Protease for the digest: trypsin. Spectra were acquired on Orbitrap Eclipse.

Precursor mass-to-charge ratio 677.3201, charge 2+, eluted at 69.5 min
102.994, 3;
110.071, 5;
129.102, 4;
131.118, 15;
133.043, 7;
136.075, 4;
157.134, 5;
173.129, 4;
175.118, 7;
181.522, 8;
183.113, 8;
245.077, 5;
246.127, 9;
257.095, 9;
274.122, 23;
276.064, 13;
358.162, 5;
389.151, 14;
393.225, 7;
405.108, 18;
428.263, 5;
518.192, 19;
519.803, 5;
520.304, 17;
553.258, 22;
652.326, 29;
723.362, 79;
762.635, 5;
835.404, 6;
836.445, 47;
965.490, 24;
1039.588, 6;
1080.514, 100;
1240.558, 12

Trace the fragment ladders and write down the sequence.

The precursor's neutral mass is 1352.626 Da, given m/z 677.3201 and charge 2+.

With water plus a proton (19.018) as the starting point, the y ladder from the C-terminus reads:
y1 175.118: +156.100 = R
y3 393.225: +218.107 = a gap that may be A + F (this step gives no order)
y4 553.258: +160.033 = C(+57.02)
y5 652.326: +99.068 = V
y6 723.362: +71.036 = A
y7 836.445: +113.083 = L/I
y8 965.490: +129.045 = E
y9 1080.514: +115.024 = D
y10 1240.558: +160.044 = C(+57.02)
From the final y ion to the whole peptide (MH+): 113.07 = L/I

b series, reading in from the N-terminus, initial value a proton (1.007):
b2 274.122: +273.115 = a gap that may be C(+57.02) + L/I, or S + W (this step gives no order)
b3 389.151: +115.029 = D
b4 518.192: +129.041 = E

What the steps support is LC[Carbamidomethyl]DELAVC[Carbamidomethyl]<gap 218.107>R; they leave the rest open. L is written for L/I.

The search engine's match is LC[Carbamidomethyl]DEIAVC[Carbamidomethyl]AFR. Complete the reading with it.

AF accounts for the 218.107 gap (calc. 218.106).
The whole peptide comes to 1352.622 Da, against 1352.626 measured.

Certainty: 99%
Fragment matches: imm. C(cam) at 133.04, y1 at 175.12, internal-DE at 245.08, a2 at 246.13, b2 at 274.12, internal-C[Carbamidomethyl]D at 276.06, internal-DEI at 358.16, b3 at 389.15, y3 at 393.23, internal-C[Carbamidomethyl]DE at 405.11, b4 at 518.19, y4 at 553.26, y5 at 652.33, y6 at 723.36, y7 at 836.45, y8 at 965.49, y9 at 1080.51, y10 at 1240.56